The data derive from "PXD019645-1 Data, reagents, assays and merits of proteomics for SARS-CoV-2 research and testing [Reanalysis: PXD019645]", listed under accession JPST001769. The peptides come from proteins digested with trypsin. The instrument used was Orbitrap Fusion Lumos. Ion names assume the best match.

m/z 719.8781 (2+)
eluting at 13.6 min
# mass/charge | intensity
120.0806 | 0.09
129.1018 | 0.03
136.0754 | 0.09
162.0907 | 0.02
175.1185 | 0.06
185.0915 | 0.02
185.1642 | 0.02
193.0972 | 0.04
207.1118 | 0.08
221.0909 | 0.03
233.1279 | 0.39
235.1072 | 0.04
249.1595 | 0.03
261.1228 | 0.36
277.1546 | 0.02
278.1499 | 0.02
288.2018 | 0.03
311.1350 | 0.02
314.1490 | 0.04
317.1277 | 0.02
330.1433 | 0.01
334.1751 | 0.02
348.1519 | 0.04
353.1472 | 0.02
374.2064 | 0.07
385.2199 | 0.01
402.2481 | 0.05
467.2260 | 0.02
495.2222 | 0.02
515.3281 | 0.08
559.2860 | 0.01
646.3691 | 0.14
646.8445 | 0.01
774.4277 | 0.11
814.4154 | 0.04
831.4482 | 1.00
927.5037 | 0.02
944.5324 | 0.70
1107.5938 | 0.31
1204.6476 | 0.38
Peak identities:
y1 175.12
y2 288.20
y3 402.25
y4 515.33
y5 646.37
y6 774.43
y7 831.45
y8 944.53
y9 1107.59
y10 1204.65
b2 235.11
b4 495.22
y3-17 385.22
y7-17 814.42
y8-17 927.50
b3-18 314.15
a2 207.11
a4 467.23
int(SP) 185.09
int(PY-28) 233.13
int(YL-28) 249.16
int(PY) 261.12
int(YL) 277.15
int(GQM) 317.13
int(SPY-18) 330.14
int(YLG) 334.18
int(SPY) 348.15
int(PYL) 374.21
int(PYLGQ) 559.29
imm. F 120.08
imm. Y 136.08
Putative IDs: {"FSPYLGQMINLR": "99%"}
PTMs: none; Theoretical neutral mass: 1437.7439 Da; Precursor mass error: -1.5 ppm; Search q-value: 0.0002; Neutral mass: 1437.742 Da